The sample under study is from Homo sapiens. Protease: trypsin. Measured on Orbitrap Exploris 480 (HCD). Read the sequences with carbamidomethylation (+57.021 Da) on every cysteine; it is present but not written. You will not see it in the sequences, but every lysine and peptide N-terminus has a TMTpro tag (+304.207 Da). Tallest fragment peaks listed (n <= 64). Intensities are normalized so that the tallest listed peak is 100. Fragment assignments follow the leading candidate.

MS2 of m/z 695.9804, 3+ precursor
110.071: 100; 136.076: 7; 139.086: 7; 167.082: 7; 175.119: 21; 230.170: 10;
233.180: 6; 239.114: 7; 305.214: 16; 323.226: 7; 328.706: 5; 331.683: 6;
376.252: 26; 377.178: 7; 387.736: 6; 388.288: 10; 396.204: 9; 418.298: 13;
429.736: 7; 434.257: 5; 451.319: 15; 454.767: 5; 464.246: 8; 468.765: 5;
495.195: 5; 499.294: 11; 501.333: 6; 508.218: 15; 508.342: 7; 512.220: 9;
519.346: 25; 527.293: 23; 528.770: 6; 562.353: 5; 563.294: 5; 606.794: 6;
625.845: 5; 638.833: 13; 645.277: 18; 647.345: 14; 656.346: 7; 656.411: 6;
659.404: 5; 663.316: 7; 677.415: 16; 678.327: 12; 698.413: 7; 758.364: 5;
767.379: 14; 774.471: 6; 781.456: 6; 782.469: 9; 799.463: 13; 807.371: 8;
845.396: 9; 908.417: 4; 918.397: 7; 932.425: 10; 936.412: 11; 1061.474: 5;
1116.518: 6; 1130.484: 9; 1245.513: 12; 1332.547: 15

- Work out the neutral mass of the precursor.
  Computed: 2084.919 Da. Method: (m/z − 1.00728) × 3.

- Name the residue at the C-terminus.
  R, that is, arginine.

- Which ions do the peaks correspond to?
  {"Imm-H": 110.071, "y1": 175.119, "internal TH": 239.114, "cleaved tag": 305.214, "b3^2+": 328.706, "y3": 377.178, "b1": 418.298, "b5^2+": 429.736, "b6-H3PO4^2+": 464.246, "b2-H2O": 501.333, "y4": 508.218, "b2": 519.346, "b7-H3PO4^2+": 528.770, "y5": 645.277, "b3": 656.411, "parent-H3PO4^3+": 663.316, "y6": 758.364, "y7": 845.396, "y8": 932.425, "y9": 1061.474, "y10-H3PO4": 1130.484, "y11-H3PO4": 1245.513, "y12-H3PO4": 1332.547}

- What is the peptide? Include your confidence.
  LTHSDS(+79.97)ESSLHMSDR (prob. 99%)

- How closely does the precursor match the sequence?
  Expected m/z 695.9792; deviation +1.7 ppm.

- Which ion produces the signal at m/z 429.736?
  m/z 429.736, ion b5^2+, the first 5 residues (LTHSD), charge 2+.

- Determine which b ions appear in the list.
  b1, b2, b3 and b5.